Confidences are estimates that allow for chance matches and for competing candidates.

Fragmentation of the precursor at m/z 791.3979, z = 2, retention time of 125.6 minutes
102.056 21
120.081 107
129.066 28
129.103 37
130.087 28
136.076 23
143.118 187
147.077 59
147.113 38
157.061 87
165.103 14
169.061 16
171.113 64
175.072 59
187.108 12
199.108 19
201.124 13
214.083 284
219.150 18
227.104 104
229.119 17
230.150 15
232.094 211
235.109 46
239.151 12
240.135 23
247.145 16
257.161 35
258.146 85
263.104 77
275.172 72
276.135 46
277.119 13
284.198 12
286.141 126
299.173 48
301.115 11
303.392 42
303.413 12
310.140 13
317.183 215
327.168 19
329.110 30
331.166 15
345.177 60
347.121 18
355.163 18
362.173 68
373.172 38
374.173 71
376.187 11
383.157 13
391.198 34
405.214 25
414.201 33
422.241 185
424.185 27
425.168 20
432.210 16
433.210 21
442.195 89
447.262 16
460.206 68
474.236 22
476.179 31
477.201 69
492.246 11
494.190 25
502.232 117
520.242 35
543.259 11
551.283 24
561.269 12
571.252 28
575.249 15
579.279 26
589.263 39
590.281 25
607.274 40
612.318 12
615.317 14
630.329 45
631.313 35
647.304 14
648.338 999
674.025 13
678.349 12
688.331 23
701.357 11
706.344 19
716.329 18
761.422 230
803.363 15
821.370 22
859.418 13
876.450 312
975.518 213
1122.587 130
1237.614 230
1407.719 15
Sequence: SSGIDFVDIPEFQK (near certain, 99%)
Modified residues: none; Intensity explained: 87%; Bonds covered: 12 of 13; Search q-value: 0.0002; From protein: Glyoxylate reductase/hydroxypyruvate reductase (CCG31673, Q9VII9); Protein positions: 82-95; Taxon: Drosophila melanogaster; Measured neutral mass: 1580.781 Da; Residues whose order the peaks leave open: none
Labelled peaks: [(147.113, "y1+"), (275.172, "y2+"), (422.241, "y3+"), (551.283, "y4+"), (648.338, "y5+"), (761.422, "y6+"), (876.450, "y7+"), (975.518, "y8+"), (1122.587, "y9+"), (1237.614, "y10+"), (1407.719, "y12+"), (175.072, "b2+"), (232.094, "b3+"), (345.177, "b4+"), (460.206, "b5+"), (607.274, "b6+"), (706.344, "b7+"), (821.370, "b8+"), (129.103, "y1-H2O+"), (130.087, "y1-NH3+"), (257.161, "y2-H2O+"), (258.146, "y2-NH3+"), (405.214, "y3-NH3+"), (630.329, "y5-H2O+"), (631.313, "y5-NH3+"), (859.418, "y7-NH3+"), (157.061, "b2-H2O+"), (214.083, "b3-H2O+"), (327.168, "b4-H2O+"), (442.195, "b5-H2O+"), (589.263, "b6-H2O+"), (688.331, "b7-H2O+"), (803.363, "b8-H2O+"), (147.077, "a2+"), (317.183, "a4+"), (432.210, "a5+"), (579.279, "a6+"), (678.349, "a7+"), (143.118, "int. GI-CO"), (171.113, "int. GI"), (199.108, "int. PE-CO"), (201.124, "int. ID-CO"), (219.150, "int. FV-CO"), (227.104, "int. PE"), (229.119, "int. ID"), (235.109, "int. DF-CO"), (247.145, "int. FV"), (263.104, "int. DF"), (276.135, "int. FQ"), (277.119, "int. EF"), (286.141, "int. GID"), (362.173, "int. DFV"), (373.172, "int. SGID"), (374.173, "int. PEF"), (376.187, "int. IDF"), (433.210, "int. GIDF"), (477.201, "int. DFVD"), (502.232, "int. PEFQ"), (102.056, "E immonium"), (120.081, "F immonium")]

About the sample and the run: The sample derives from Drosophila melanogaster. The peptides come from proteins digested with trypsin. Which fragmentation method? HCD.